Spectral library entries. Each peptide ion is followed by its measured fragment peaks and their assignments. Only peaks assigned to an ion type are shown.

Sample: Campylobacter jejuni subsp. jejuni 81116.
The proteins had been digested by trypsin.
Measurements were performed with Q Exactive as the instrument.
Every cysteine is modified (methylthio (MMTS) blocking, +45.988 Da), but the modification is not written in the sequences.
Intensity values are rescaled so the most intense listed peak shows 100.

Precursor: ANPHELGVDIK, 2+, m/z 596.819
110.072;96 "immonium H"
129.100;97 "y1-H2O"
130.085;60 "y1-NH3"
147.112;100 "y1"
260.196;74 "y2"
272.123;10 "internal GVD"
364.158;21 "internal PHE"
385.206;8 "internal LGVD"
420.198;8 "b4"
455.753;40 "y8^2+"
477.245;8 "internal PHEL"
504.280;34 "y9^2+"
534.269;10 "internal PHELG"
549.239;13 "b5"
561.300;15 "y10^2+"
633.338;10 "internal PHELGV"
644.398;17 "y6"
773.442;27 "y7"
910.497;17 "y8"
933.445;16 "b9"
1007.555;15 "y9"
P(correct): 99%

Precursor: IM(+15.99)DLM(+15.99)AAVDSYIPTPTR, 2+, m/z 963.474
136.076;26 "immonium Y"
175.119;17 "y1"
263.067;13 "internal M(+15.99)D"
312.157;13 "b3-CH4SO"
356.191;11 "y3-NH3"
373.220;14 "y3"
376.154;68 "b3"
461.242;9 "a4"
489.237;14 "b4"
523.190;7 "internal M(+15.99)DLM(+15.99)"
554.299;12 "y5-NH3"
571.321;100 "y5"
847.464;12 "y7"
931.469;13 "p-CH4SO^2+"
934.500;50 "y8"
1049.526;60 "y9"
1148.597;53 "y10"
1219.630;53 "y11"
1290.667;61 "y12"
1373.707;33 "y13-CH4SO"
1437.690;20 "y13"
P(correct): 99%